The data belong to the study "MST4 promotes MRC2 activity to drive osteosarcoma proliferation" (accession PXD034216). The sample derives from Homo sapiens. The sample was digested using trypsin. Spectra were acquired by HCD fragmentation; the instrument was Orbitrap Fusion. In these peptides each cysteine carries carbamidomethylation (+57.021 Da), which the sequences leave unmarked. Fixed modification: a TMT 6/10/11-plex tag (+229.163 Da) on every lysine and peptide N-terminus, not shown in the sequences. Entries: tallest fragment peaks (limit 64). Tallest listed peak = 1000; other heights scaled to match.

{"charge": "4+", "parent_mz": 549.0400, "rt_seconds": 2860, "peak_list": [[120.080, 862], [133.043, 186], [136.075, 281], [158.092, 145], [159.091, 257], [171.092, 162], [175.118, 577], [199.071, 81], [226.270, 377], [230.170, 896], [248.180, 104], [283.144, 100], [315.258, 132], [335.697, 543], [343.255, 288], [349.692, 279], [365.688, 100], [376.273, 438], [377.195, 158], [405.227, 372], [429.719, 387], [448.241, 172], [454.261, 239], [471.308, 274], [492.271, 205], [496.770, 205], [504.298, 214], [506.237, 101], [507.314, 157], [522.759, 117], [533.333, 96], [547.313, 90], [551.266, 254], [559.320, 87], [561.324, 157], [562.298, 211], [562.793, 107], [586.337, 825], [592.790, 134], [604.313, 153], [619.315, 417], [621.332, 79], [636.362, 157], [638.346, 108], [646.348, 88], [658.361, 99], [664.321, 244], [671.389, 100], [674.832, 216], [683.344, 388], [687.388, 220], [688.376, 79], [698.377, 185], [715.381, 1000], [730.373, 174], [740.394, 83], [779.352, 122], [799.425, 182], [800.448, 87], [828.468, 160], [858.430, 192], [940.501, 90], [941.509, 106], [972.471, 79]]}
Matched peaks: y(1) at 175.118; y(3) at 377.195; y(4) at 506.237; y(6)++ at 496.770; y(7)++ at 562.298; y(8)++ at 619.315; y(9)++ at 683.344; b(1) at 343.255; b(2) at 471.308; b(3) at 586.337; b(4) at 715.381; b(5) at 828.468; y(1)-NH3 at 158.092; y(9)-NH3++ at 674.832; a(1) at 315.258; a(4) at 687.388; tag ion at 230.170
Possible identities:
  LQDEIQNMKEEMAR	high
PTMs: only the fixed ones | Molecular formula: C86[13C]8H159N23[15N]2O30S2 | Calculated monoisotopic mass: 2192.1335 Da | Precursor mass error: -1.2 ppm | Explained intensity: 41% | Bonds covered: 11 of 13 | Source protein: Vimentin (VIM, P08670) | Residues: 365-378 | Organism: Homo sapiens | Measured neutral mass: 2192.131 Da